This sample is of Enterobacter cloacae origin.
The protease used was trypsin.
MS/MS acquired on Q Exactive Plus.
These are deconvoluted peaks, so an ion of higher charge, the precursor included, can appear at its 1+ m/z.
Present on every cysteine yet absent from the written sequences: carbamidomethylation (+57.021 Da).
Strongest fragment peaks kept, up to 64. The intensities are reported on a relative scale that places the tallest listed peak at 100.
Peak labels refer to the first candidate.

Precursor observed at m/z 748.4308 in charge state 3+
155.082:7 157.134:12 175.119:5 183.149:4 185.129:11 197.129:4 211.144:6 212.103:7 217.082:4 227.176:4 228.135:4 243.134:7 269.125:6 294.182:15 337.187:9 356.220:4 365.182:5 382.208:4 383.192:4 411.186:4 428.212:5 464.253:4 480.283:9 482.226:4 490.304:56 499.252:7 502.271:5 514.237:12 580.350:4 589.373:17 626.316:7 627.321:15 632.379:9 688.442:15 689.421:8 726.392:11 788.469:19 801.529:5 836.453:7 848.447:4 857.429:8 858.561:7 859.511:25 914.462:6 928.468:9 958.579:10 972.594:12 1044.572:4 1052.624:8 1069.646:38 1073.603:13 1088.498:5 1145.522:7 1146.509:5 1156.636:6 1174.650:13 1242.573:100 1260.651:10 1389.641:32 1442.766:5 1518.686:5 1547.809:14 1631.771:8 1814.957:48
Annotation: 294.182 = y2 +FK, 197.129 = y3^2 +V, 490.304 = y4 +P, 589.373 = y5 +V, 688.442 = y6 +V, 801.529 = y7 +L, 972.594 = y9 +NG, 1069.646 = y10 +P, 632.379 = b5, 788.469 = b7 +GV, 859.511 = b8 +A, 958.579 = b9 +V, 1073.603 = b10 +D, 1174.650 = b11 +T, 1442.766 = b14 +PNG, 1052.624 = y10-NH3, 502.271 = b4-NH3, 1156.636 = b11-H2O, 228.135 = internal GVA, 269.125 = internal PNG, 382.208 = internal PNGL, 580.350 = internal PNGLVV
Proposed peptide: KYINIGVAVDTPNGLVVPVFK (confidence 99%)
PTMs: none; Monoisotopic mass: 2242.2725 Da; Error: -0.9 ppm; Intensity explained: 39%; Cleavages seen: 13 of 20